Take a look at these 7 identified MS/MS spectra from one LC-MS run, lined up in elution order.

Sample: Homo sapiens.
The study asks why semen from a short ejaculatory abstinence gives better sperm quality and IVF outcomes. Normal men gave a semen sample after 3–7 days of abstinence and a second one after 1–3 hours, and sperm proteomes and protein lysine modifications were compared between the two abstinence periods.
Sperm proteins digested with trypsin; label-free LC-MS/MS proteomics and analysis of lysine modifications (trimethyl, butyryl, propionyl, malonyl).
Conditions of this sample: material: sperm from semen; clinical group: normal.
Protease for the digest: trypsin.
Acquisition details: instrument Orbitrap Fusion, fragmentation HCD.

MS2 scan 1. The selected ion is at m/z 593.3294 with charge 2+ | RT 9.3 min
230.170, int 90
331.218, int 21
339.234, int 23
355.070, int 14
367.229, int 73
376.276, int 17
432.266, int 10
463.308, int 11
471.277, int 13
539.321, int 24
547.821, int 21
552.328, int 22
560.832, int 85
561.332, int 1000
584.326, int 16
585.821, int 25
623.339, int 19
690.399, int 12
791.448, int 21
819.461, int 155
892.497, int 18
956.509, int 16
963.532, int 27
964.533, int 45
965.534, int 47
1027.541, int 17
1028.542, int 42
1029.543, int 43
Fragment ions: y1 +K(+229.16) 376.276, y2 +S 463.308, b1 +(+229.16)-T 331.218, b2 +T 432.266, y5-CH4SO 690.399, y6-CH4SO 791.448, p-CH4SO 2+ 561.332, p-H2O 2+ 584.326, whole tag 230.170
Match: (+229.16)-TTSGM(+15.99)SK(+229.16)
Estimated confidence: fairly high
Close rivals: none
Bonds covered: 4 of 6; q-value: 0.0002; Order not fixed by the main ion series: S3-M5

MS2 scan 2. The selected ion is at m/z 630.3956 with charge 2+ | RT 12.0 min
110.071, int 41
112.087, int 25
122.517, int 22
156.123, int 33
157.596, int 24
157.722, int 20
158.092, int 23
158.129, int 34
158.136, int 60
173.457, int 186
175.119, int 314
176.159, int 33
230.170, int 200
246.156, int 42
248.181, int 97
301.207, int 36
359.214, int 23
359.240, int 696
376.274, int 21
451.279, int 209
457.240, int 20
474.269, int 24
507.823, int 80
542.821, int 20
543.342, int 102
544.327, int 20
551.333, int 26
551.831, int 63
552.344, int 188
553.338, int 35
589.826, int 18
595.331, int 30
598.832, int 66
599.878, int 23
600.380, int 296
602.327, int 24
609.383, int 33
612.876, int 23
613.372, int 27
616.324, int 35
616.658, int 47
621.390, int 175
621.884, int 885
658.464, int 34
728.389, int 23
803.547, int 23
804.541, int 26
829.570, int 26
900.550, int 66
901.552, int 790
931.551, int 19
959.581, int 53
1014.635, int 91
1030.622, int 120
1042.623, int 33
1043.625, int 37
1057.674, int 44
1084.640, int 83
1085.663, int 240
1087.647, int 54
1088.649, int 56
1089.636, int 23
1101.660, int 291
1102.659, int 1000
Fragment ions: y1 +R 175.119, y2 +A 246.156, y3 +L 359.240, y4 +D 474.269, y5 +Q 602.327, y6 +K(+229.16) 959.581, b1 +(+229.16)-A 301.207, b2 +K(+229.16) 658.464, b4 +QD 901.552, b4 2+ 451.279, b5 +L 1014.635, b5 2+ 507.823, b6 +A 1085.663, b6 2+ 543.342, y1-NH3 158.092, y4-NH3 457.240, a6 1057.674, p-H2O 2+ 621.390, p-NH3 2+ 621.884, Imm-R-NH3 112.087, whole tag 230.170
Match: (+229.16)-AK(+229.16)QDLAR
Estimated confidence: high
Close rivals: none
Bonds covered: 6 of 6; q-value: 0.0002; Order not fixed by the main ion series: none

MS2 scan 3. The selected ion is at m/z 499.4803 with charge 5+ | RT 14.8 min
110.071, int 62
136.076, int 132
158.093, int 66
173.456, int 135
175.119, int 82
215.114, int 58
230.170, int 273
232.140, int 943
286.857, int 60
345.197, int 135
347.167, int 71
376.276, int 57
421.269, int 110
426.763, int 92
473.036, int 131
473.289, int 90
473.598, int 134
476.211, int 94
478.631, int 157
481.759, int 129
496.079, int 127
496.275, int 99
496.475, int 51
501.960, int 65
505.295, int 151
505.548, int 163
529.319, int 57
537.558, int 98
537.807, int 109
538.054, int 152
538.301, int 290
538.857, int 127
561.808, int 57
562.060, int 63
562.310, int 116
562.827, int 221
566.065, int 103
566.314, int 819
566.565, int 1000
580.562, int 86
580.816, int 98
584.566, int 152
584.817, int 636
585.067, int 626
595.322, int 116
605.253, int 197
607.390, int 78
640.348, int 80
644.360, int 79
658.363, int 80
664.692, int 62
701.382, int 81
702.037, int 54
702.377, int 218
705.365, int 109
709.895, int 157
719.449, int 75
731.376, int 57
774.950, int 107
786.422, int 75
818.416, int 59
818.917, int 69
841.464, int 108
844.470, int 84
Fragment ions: y1 +R 175.119, y2 +G 232.140, y3 +D 347.167, y4 +E 476.211, y5 +E 605.253, y6 2+ +K(+229.16) 481.759, y7 2+ +L 538.301, y8 2+ +N 595.322, y10 2+ +GY 705.365, y12 2+ +PE 818.416, b1 +(+229.16)-D 345.197, b3 3+ +K(+229.16)R 286.857, b8 2+ 709.895, b8 3+ 473.598, y1-NH3 158.093, y2-NH3 215.114, b3-NH3 2+ 421.269, b6-NH3 2+ 562.827, b7-NH3 2+ 644.360, b8-NH3 2+ 701.382, p-NH3 5+ 496.079, int K(+229.16)EED 731.376, Imm-Y 136.076, whole tag 230.170, y12 2+ iso1 818.917
Match: (+229.16)-DK(+229.16)RPEGYNLK(+229.16)EEDGR
Estimated confidence: high
Close rivals: none
Bonds covered: 11 of 14; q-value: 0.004; Order not fixed by the main ion series: K2-R3, P4-E5, G6-Y7

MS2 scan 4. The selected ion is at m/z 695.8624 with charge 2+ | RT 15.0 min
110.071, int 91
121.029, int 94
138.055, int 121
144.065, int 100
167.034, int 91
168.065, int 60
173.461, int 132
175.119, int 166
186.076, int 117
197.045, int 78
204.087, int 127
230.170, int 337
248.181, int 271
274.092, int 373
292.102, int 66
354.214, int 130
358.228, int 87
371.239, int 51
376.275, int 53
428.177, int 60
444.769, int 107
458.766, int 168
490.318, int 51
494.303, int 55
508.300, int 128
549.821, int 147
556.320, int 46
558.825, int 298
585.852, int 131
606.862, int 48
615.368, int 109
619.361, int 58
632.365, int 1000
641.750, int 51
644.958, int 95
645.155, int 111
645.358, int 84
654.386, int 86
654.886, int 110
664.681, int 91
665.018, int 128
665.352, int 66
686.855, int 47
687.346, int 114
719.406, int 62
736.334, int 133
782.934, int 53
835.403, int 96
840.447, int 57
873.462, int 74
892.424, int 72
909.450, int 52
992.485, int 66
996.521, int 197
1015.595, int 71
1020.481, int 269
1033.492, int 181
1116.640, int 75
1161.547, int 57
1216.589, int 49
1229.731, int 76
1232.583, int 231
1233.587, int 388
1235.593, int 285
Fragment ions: y1 +R 175.119, y3 +PV 371.239, y5 +GQ 556.320, y8 +SMV 873.462, y9 +C(+57.02) 1033.492, b1 +(+229.16)-Q 358.228, b4 +C(+57.02)SM 736.334, b5 +V 835.403, b6 +G 892.424, b7 +Q 1020.481, y3-NH3 354.214, a7 992.485, p-H2O 2+ 686.855, p-NH3 2+ 687.346, whole tag 230.170
Match: (+229.16)-QC(+57.02)SMVGQPVR
Estimated confidence: high
Close rivals: none
Bonds covered: 7 of 9; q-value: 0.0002; Order not fixed by the main ion series: S3-M4, P8-V9

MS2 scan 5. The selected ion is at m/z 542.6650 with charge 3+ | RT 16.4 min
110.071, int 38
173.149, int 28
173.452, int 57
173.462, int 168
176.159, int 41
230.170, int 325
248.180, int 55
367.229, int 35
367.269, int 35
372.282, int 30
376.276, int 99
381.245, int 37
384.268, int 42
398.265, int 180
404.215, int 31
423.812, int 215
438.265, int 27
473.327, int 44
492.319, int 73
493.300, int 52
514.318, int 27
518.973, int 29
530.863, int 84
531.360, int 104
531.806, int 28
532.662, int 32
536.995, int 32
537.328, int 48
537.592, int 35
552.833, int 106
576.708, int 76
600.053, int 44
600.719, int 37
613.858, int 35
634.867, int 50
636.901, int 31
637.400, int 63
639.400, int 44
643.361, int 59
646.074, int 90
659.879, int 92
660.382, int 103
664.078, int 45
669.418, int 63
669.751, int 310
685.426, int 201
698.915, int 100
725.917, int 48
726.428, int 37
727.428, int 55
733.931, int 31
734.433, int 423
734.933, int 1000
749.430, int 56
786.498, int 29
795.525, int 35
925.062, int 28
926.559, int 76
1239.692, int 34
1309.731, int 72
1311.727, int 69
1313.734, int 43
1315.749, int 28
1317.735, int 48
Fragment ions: y1 +K(+229.16) 376.276, y2 2+ +K(+229.16) 367.269, y4 2+ +SY 492.319, y6 2+ +NE 613.858, b3 +(+229.16)-GIN 514.318, b4 +E 643.361, a2 372.282, p-NH3 3+ 536.995, whole tag 230.170, p-NH3 3+ iso1 537.328
Match: (+229.16)-GINESYK(+229.16)K(+229.16)
Estimated confidence: fairly high
Close rivals: none
Bonds covered: 5 of 7; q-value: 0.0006; Order not fixed by the main ion series: G1-I2, S5-Y6

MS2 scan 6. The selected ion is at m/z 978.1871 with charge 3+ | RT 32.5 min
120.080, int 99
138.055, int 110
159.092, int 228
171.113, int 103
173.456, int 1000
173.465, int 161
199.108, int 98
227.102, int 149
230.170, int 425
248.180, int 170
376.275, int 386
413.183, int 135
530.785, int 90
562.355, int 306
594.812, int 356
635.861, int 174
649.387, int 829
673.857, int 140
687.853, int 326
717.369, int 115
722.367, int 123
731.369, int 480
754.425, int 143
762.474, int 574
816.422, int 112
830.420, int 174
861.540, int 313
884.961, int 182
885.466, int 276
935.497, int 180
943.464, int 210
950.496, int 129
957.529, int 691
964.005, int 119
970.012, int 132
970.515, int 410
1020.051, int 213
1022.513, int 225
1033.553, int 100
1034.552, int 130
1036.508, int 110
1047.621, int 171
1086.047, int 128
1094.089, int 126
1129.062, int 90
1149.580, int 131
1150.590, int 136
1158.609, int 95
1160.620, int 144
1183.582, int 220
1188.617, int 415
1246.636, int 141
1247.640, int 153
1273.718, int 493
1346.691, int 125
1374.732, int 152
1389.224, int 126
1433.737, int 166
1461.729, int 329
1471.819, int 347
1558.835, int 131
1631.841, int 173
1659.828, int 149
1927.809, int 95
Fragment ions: y1 +K(+229.16) 376.275, y2 +W 562.355, y3 +S 649.387, y4 +L 762.474, y5 +V 861.540, y6 +W 1047.621, y8 +PE 1273.718, y10 +PT 1471.819, y11 +S 1558.835, b9 2+ 530.785, b10 +Q 1188.617, b10 2+ 594.812, b11 2+ +W 687.853, b12 +S 1461.729, b12 2+ 731.369, b14 +PT 1659.828, b14 2+ 830.420, b16 2+ +PE 943.464, b17 2+ +W 1036.508, b18 2+ +V 1086.047, b12-H2O 2+ 722.367, a10 1160.620, a12 1433.737, a14 1631.841, int PT-CO 171.113, int PT 199.108, int PE 227.102, int PEW 413.183, Imm-W 159.092, whole tag 230.170
Match: (+229.16)-RPSTSSASGQWSPTPEWVLSWK(+229.16)
Estimated confidence: high
Close rivals: none
Bonds covered: 11 of 21; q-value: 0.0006; Order not fixed by the main ion series: R1-G9, P13-T14, P15-E16

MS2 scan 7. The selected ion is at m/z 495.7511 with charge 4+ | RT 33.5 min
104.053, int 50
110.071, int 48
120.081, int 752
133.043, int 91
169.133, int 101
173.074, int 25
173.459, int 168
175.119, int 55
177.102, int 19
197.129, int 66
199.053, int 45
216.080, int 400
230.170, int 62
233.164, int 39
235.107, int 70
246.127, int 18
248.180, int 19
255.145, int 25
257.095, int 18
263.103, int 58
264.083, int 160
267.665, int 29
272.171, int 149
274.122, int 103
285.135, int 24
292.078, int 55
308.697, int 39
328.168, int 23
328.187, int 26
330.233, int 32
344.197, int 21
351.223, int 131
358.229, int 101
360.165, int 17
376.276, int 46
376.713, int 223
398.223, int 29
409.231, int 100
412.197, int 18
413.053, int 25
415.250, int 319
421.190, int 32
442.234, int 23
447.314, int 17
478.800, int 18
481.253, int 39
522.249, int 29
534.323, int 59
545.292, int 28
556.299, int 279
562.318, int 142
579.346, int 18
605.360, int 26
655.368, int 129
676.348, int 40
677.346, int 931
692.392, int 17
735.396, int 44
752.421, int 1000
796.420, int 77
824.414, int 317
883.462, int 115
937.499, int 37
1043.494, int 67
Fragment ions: y1 +R 175.119, y2 +P 272.171, y3 +H 409.231, y4 +F 556.299, y5 +V 655.368, y5 2+ 328.187, y6 +P 752.421, y6 2+ 376.713, y7 +M 883.462, y7 2+ 442.234, y8 +C(+57.02) 1043.494, y8 2+ 522.249, b1 +(+229.16)-Q 358.229, b2 +G 415.250, b3 +F 562.318, b4 +D 677.346, b5 +F 824.414, b6 +L 937.499, y2-NH3 255.145, y6-NH3 735.396, b2-NH3 398.223, b3-NH3 545.292, a1 330.233, a3 534.323, a5 796.420, int PV-CO 169.133, int PV 197.129, int FD-CO 235.107, int LC(+57.02)-CO 246.127, int FD 263.103, int C(+57.02)M-CO 264.083, int LC(+57.02) 274.122, int FH 285.135, int C(+57.02)M 292.078, int MPV 328.168, int PVF 344.197, int FLC(+57.02) 421.190, int PVFH 481.253, Imm-M 104.053, Imm-H 110.071, Imm-F 120.081, Imm-C(cam) 133.043, whole tag 230.170
Match: (+229.16)-QGFDFLC(+57.02)MPVFHPR
Estimated confidence: high
Close rivals: none
Bonds covered: 13 of 13; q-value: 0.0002; Order not fixed by the main ion series: none